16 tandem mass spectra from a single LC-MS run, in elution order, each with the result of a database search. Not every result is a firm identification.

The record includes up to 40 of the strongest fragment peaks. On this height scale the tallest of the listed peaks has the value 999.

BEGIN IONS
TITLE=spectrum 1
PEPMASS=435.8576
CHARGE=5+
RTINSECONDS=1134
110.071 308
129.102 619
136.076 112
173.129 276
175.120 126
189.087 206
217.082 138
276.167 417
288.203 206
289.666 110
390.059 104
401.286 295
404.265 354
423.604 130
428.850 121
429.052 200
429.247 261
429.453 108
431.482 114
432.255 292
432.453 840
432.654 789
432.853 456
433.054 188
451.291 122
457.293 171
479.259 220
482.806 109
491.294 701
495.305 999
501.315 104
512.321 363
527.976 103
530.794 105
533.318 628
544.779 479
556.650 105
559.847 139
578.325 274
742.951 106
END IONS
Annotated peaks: 175.120 is y1+; 276.167 is y2+; 289.666 is y5++; 404.265 is y3+; 423.604 is b11+++; 432.255 is p-H2O^5; 432.453 is p-NH3^5; 432.654 is p-NH3^5 iso1; 432.853 is p-NH3^5 iso2; 433.054 is p-NH3^5 iso3; 457.293 is b12+++; 491.294 is y4+; 495.305 is b13+++; 533.318 is b14+++; 578.325 is y5+
Sequences that fit:
* LRARGKRLGFITNNSSKTR (prob. 0.90)

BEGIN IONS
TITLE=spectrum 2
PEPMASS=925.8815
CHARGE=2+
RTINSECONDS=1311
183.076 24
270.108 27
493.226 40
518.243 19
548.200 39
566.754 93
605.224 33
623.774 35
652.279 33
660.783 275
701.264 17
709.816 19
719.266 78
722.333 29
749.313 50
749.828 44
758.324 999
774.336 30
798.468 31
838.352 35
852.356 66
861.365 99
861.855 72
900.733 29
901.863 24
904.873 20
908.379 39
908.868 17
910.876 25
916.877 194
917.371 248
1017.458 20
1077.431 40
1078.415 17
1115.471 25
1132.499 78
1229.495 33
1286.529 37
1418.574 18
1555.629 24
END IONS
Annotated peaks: 183.076 is b2-H2O+; 270.108 is b3-H2O+; 548.200 is y5+; 566.754 is b10++; 605.224 is y6+; 623.774 is b11++; 652.279 is b12++; 660.783 is y12++; 719.266 is y7+; 749.313 is b14-H2O++; 758.324 is b14++; 774.336 is b7+; 852.356 is b16++; 861.365 is b8+; 916.877 is p-H2O++; 917.371 is p-NH3++; 1077.431 is y10+; 1115.471 is b10-NH3+; 1132.499 is b10+; 1286.529 is b12-NH3+; 1555.629 is b15-NH3+
Sequences that fit:
* [+42.0106]-SASQDSRSRDNGPDGME (prob. 0.99)

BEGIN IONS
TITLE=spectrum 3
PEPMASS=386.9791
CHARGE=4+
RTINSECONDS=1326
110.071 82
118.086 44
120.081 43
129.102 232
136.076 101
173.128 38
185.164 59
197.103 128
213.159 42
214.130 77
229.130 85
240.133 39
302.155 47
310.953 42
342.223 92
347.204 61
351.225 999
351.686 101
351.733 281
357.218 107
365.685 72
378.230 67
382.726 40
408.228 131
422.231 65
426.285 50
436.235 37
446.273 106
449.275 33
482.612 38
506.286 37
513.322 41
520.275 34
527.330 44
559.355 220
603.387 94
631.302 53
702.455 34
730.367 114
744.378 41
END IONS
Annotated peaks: 118.086 is y1+; 197.103 is b2-NH3+; 214.130 is b2+; 229.130 is b4++; 342.223 is b3+; 351.733 is y6++; 365.685 is b7++; 382.726 is p-NH3++++; 422.231 is b8++; 603.387 is y5+; 631.302 is b6+; 702.455 is y6+; 730.367 is b7+
Sequences that fit:
* RGKDCAVIVTQKKV (prob. 0.99)

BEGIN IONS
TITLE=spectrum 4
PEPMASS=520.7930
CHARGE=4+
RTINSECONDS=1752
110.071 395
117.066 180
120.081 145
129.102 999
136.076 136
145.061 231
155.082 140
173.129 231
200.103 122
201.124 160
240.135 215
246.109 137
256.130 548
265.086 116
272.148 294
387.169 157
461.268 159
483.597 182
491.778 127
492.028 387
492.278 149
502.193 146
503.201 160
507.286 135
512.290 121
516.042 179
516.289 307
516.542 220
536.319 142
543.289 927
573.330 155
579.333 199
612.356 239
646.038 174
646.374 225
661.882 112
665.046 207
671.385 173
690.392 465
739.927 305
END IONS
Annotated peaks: 110.071 is Imm-H; 117.066 is a2+; 145.061 is b2+; 155.082 is int(PG); 173.129 is int(TV-CO); 201.124 is int(TV); 246.109 is b3+; 272.148 is y5++; 461.268 is y8++; 516.289 is p-H2O++++; 516.542 is p-NH3++++; 536.319 is y15+++; 543.289 is y5+; 579.333 is y16+++; 612.356 is y17+++; 646.038 is y18+++; 646.374 is y18+++ iso1; 661.882 is y12++; 665.046 is y19+++; 671.385 is y6+; 690.392 is y13++; 739.927 is y14++
Sequences that fit:
* SGTVEKVGSSVKHLKPGDRV (prob. 0.99)

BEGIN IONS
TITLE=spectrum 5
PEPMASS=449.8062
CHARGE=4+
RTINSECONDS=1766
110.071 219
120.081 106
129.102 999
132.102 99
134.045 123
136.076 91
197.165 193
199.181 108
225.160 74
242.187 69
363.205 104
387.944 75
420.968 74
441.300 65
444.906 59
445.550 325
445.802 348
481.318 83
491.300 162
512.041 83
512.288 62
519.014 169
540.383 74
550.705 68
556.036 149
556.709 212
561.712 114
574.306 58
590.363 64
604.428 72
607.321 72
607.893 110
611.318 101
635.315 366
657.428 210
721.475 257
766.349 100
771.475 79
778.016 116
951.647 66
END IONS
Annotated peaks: 132.102 is y1+; 225.160 is b2-NH3+; 242.187 is b2+; 363.205 is y3+; 445.550 is p-NH3++++; 445.802 is p-NH3++++ iso1; 481.318 is y12+++; 491.300 is y4+; 519.014 is y13+++; 556.709 is y14+++; 607.893 is y10++; 657.428 is y11++; 721.475 is y12++; 778.016 is y13++
Sequences that fit:
* KILKVIRKNLVKKCL (prob. 0.50)
* KILKVIRKNIVKKCL (prob. 0.50)

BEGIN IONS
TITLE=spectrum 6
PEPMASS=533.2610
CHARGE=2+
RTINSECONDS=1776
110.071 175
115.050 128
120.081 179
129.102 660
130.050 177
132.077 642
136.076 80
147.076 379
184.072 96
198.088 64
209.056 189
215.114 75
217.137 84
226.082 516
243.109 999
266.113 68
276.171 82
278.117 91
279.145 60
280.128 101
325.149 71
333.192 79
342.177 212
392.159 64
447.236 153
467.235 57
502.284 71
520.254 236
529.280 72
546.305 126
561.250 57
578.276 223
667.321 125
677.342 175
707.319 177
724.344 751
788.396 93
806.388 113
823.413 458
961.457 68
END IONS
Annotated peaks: 120.081 is Imm-F; 130.050 is y1-NH3+; 147.076 is y1+; 215.114 is a2+; 226.082 is b2-NH3+; 243.109 is b2+; 276.171 is int(FK); 278.117 is y2+; 325.149 is b3-NH3+; 333.192 is int(GFK); 342.177 is b3+; 392.159 is y3+; 447.236 is int(GFKN); 520.254 is y4+; 667.321 is y5+; 707.319 is y6-NH3+; 724.344 is y6+; 806.388 is y7-NH3+; 823.413 is y7+
Sequences that fit:
* NQVGFKNMQ (prob. 0.99)

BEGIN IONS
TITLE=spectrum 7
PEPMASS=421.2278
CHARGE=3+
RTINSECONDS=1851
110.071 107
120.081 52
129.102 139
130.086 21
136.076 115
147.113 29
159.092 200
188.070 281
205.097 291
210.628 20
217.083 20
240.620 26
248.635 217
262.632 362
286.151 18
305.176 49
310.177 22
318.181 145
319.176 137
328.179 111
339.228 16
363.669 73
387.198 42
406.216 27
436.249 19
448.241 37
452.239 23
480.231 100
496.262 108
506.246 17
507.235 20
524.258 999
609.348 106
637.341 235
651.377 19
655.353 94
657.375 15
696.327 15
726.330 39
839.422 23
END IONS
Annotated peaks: 110.071 is Imm-H; 129.102 is y1-H2O+; 130.086 is y1-NH3+; 136.076 is Imm-Y; 147.113 is y1+; 310.177 is y2+; 363.669 is b6++; 448.241 is b4+; 651.377 is y5+; 726.330 is b6+; 839.422 is b7+
Sequences that fit:
* RPGHYDILYK (prob. 0.90)

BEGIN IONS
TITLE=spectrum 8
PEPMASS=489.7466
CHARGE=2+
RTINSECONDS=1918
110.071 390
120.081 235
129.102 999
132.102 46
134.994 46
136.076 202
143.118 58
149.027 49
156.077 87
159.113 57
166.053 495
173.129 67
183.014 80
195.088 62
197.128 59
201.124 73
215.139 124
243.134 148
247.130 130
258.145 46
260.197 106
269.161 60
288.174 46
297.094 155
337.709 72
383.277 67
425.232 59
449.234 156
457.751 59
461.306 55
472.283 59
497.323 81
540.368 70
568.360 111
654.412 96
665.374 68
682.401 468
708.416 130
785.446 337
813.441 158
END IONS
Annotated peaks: 166.053 is y1+; 297.094 is y2+; 383.277 is b3+; 457.751 is p-CH4SO++; 497.323 is b4+; 568.360 is b5+; 665.374 is b6-NH3+; 682.401 is b6+; 785.446 is a7+; 813.441 is b7+
Sequences that fit:
* RLINANMM[+15.9949] (prob. 0.99)

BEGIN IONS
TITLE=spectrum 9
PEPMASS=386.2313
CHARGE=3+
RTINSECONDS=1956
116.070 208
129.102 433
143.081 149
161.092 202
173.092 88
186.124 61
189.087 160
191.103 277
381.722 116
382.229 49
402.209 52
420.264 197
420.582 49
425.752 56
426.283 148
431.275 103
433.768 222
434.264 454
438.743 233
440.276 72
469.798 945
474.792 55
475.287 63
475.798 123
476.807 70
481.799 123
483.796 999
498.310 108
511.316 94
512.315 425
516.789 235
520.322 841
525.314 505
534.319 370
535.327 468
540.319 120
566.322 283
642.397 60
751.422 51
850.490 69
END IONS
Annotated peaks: 161.092 is a2+; 173.092 is y2-H2O+; 189.087 is b2+; 191.103 is y2+; 402.209 is b4+; 425.752 is b8-NH3++; 434.264 is b8++; 474.792 is b9-H2O++; 475.287 is b9-NH3++; 475.798 is y9-H2O++; 483.796 is b9++; 525.314 is b10-H2O++; 534.319 is b10++; 535.327 is y10++; 642.397 is y6+; 751.422 is b7-NH3+; 850.490 is b8-NH3+
Sequences that fit:
* STGRLPRVVTA (prob. 0.99)

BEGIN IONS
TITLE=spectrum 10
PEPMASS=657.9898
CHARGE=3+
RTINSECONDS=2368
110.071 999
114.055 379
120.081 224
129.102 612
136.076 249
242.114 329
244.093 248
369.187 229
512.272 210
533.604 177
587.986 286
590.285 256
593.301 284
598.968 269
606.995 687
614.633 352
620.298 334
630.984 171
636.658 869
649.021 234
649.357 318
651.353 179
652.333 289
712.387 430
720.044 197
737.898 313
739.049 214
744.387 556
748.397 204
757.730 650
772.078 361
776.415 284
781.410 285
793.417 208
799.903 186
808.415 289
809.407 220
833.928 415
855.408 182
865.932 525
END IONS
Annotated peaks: 114.055 is b1+; 242.114 is b2+; 636.658 is p-CH4SO+++; 651.353 is y10++; 712.387 is y12-CH4SO++; 744.387 is y12++; 776.415 is y13-CH4SO++; 799.903 is y13-NH3++; 808.415 is y13++; 833.928 is y14-CH4SO++; 865.932 is y14++
Sequences that fit:
* [+42.0106]-AQDQGEKENPM[+15.9949]RELRI (prob. 0.90)

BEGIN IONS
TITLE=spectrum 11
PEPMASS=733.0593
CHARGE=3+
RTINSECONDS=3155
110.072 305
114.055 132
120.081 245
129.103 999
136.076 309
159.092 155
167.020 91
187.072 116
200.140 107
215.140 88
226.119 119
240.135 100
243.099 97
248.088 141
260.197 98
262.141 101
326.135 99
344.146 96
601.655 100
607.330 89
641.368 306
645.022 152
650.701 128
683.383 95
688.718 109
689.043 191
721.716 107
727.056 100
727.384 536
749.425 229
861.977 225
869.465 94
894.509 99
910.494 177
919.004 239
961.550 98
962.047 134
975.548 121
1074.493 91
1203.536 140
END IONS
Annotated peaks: 114.055 is b1+; 243.099 is b2+; 248.088 is y2+; 326.135 is b3-H2O+; 344.146 is b3+; 727.056 is p-H2O+++; 727.384 is p-NH3+++; 749.425 is b13++; 861.977 is b15++; 869.465 is y15-NH3++; 910.494 is b16-NH3++; 919.004 is b16++; 975.548 is b17++
Sequences that fit:
* [+42.0106]-AETVADTRRLITKPQNLND (prob. 0.90)

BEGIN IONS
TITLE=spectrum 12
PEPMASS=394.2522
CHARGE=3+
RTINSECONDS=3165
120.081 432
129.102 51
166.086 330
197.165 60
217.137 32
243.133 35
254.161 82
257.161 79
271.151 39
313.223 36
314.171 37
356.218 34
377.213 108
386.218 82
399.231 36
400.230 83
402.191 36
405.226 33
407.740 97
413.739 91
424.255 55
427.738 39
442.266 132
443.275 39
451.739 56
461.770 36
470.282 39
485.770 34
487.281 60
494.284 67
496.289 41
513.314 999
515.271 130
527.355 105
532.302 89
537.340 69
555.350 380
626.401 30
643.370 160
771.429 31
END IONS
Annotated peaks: 243.133 is y2-NH3+; 254.161 is int(PR); 257.161 is y4++; 313.223 is b3+; 314.171 is int(ALE); 356.218 is int(LEI); 399.231 is y3-NH3+; 424.255 is b4-H2O+; 442.266 is b4+; 496.289 is y4-NH3+; 513.314 is y4+; 527.355 is a5+; 537.340 is b5-H2O+; 555.350 is b5+; 626.401 is y5+
Sequences that fit:
* KALEIIPRQL (prob. 0.90)

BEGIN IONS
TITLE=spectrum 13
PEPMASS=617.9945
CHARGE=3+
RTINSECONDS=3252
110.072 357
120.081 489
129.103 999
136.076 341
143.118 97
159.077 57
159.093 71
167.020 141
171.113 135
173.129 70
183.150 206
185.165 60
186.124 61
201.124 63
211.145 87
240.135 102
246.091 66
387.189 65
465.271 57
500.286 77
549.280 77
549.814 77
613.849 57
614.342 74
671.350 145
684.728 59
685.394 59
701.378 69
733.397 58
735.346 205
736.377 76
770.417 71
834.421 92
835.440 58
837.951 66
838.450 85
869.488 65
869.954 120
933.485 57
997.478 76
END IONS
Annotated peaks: 136.076 is Imm-Y; 143.118 is a2+; 171.113 is b2+; 201.124 is y2-CH4SO+; 240.135 is b3-H2O+; 387.189 is b4+; 549.280 is y5+; 671.350 is y7-CH4SO+; 733.397 is y13++; 735.346 is y7+; 770.417 is y8-CH4SO+; 834.421 is y8+; 837.951 is y16-CH4SO++; 838.450 is y16-CH4SO++ iso1; 869.954 is y16++; 933.485 is y9-CH4SO+; 997.478 is y9+
Sequences that fit:
* IGSELVQKYVGEGARM[+15.9949]V (prob. 0.90)

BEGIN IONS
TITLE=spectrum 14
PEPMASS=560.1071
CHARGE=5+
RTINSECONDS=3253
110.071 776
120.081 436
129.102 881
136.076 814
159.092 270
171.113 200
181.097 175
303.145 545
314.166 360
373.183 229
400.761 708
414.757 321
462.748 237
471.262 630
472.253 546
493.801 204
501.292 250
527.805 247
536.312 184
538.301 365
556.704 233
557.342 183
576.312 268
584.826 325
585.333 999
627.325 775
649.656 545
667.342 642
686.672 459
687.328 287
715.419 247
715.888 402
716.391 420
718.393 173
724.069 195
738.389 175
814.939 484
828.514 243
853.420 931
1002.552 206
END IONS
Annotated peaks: 110.071 is Imm-H; 120.081 is Imm-F; 159.092 is Imm-W; 303.145 is y2+; 314.166 is y5++; 373.183 is b3+; 462.748 is b8-NH3++; 471.262 is b8++; 472.253 is b4+; 527.805 is b9++; 556.704 is p-NH3^5; 557.342 is a5+; 576.312 is b10-NH3++; 584.826 is b10++; 585.333 is b5+; 627.325 is y5+; 715.888 is y11++; 716.391 is y11++ iso1; 724.069 is b18+++; 814.939 is y13++
Sequences that fit:
* RSEVIKNNLNPTWKRFSVPVQHF (prob. 0.90)

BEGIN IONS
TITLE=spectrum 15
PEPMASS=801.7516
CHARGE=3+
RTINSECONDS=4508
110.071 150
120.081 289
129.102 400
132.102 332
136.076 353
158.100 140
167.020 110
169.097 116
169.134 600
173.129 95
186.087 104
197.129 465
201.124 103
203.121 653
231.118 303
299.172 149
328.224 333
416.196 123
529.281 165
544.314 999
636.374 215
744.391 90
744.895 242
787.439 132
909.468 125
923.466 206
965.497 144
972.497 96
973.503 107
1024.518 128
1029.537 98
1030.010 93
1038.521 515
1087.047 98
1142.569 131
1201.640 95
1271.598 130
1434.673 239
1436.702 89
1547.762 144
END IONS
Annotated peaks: 120.081 is Imm-F; 132.102 is y1+; 136.076 is Imm-Y; 169.134 is int(PV-CO); 186.087 is int(AN); 197.129 is int(PV); 203.121 is a2+; 231.118 is b2+; 299.172 is int(ANL); 328.224 is y3+; 416.196 is b4+; 529.281 is b5+; 923.466 is b15++; 965.497 is b16-NH3++; 1030.010 is b17-NH3++; 1038.521 is y9+; 1087.047 is b18++; 1201.640 is b10-NH3+
Sequences that fit:
* MVANLLYEKRFGPYYTEPVI (prob. 0.90)

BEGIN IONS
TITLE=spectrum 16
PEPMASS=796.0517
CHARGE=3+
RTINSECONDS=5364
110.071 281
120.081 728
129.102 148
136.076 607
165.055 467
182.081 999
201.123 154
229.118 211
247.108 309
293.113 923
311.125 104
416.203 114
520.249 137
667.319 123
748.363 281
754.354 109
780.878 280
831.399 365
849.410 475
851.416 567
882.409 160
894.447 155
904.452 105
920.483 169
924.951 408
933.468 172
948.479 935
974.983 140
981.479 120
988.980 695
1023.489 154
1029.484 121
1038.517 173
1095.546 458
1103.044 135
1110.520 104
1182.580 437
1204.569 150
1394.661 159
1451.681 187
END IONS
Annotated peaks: 110.071 is Imm-H; 120.081 is Imm-F; 136.076 is Imm-Y; 182.081 is y1+; 201.123 is int(TV); 229.118 is int(VE); 293.113 is b2+; 311.125 is y2+; 416.203 is b7-H2O++; 520.249 is int(PDGHL); 667.319 is int(PDGHLF); 748.363 is b6+; 831.399 is b7-H2O+; 849.410 is b7+; 851.416 is b15++; 920.483 is a8+; 924.951 is b16++; 948.479 is b8+; 988.980 is b17++; 1038.517 is b18++; 1095.546 is b9+; 1103.044 is b19++; 1182.580 is b10+; 1204.569 is y10+; 1394.661 is b12+; 1451.681 is b13+
Sequences that fit:
* [+42.0106]-SYDRAITVFSPDGHLFQVEY (prob. 0.99)

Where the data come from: The study's record names Escherichia coli and Homo sapiens. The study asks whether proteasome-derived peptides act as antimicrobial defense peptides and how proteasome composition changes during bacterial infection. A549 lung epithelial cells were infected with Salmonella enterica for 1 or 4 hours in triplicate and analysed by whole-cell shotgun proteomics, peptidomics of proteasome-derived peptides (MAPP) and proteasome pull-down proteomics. Sample details: strain: A549; material: cells. Take into account that no protease digestion was applied to these peptides. Fragmentation was carried out by HCD, with Orbitrap Exploris 480 as the instrument.